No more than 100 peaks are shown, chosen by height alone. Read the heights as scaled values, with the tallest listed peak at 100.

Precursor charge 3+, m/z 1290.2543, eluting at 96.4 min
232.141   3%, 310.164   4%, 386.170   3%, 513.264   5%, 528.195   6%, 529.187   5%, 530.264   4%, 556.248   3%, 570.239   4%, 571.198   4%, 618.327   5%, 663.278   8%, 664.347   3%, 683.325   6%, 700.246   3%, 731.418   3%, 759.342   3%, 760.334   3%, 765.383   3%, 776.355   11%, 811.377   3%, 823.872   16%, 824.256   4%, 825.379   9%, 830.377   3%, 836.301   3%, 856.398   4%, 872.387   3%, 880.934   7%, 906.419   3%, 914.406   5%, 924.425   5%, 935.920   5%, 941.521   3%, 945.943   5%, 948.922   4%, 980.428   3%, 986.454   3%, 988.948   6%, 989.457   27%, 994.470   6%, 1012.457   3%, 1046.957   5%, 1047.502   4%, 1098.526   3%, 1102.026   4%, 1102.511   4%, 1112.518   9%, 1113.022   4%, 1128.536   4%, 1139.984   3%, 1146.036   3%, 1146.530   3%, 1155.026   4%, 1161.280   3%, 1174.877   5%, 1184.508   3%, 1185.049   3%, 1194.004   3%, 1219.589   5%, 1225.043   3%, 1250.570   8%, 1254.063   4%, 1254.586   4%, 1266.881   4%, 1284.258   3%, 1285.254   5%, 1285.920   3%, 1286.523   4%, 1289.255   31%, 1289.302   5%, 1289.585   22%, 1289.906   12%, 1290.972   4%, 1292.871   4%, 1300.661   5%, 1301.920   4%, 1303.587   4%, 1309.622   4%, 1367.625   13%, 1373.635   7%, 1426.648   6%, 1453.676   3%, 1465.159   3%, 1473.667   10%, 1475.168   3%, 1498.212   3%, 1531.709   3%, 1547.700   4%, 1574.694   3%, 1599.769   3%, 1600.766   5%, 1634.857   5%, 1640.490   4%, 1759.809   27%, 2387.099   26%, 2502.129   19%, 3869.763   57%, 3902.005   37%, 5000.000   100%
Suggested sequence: VNGYDNLFAMEIDPSGGISELPDDNEESELWTVGR
Certainty: fairly high
Modifications: none
Elemental formula: C167H250N42O62S
Precursor error: -0.3 ppm
Intensity explained: 24%
Bonds covered: 12 of 34
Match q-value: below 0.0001
Peak identities:
232.14: y2
530.26: y9-17^2+
571.20: internal PDDNE
618.33: y5
663.28: b6
700.25: internal PDDNEE
731.42: y6
759.34: b7-17
776.36: b7
823.87: y14^2+
935.92: y16-18^2+
994.47: b9
1102.03: y20^2+
1185.05: y22-18^2+
1284.26: precursor-18^3+
1367.63: b12
1465.16: y27-17^2+
1473.67: y27^2+
1759.81: y15
2387.10: y22
2502.13: y23

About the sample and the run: Source organism: Adineta vaga. For digestion, trypsin was used. Run on timsTOF Pro.